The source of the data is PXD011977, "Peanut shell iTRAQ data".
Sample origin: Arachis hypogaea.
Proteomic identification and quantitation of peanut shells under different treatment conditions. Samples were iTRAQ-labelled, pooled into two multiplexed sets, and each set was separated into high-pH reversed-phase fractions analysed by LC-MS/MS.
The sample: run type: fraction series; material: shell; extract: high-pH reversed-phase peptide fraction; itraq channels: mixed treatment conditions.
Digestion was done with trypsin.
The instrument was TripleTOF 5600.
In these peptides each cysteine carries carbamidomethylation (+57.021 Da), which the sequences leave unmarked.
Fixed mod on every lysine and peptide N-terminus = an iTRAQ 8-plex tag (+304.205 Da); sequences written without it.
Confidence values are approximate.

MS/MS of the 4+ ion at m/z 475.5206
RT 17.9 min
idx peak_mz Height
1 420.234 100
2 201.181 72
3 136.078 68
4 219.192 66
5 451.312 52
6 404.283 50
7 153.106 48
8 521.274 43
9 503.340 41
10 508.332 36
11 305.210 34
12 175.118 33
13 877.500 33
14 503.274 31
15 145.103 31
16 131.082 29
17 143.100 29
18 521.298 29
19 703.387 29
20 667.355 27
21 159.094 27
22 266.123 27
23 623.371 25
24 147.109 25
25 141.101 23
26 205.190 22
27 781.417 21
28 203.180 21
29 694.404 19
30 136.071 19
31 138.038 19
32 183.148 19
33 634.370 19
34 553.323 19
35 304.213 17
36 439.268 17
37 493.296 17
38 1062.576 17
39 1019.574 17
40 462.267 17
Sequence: DTISALNVSADGK 99%
PTMs: only the fixed ones
Elemental formula: C67[13C]14H139N21[15N]2O28
Error: -2.0 ppm
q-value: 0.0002
Order not fixed by the main ion series: S4-N7
Annotated peaks: 451.312 = y1, 508.332 = y2, 623.371 = y3, 694.404 = y4, 781.417 = y5, 420.234 = b1, 521.298 = b2, 634.370 = b3, 1019.574 = b7, 503.274 = b2-H2O, 703.387 = b4-H2O, 493.296 = a2, 305.210 = cleaved tag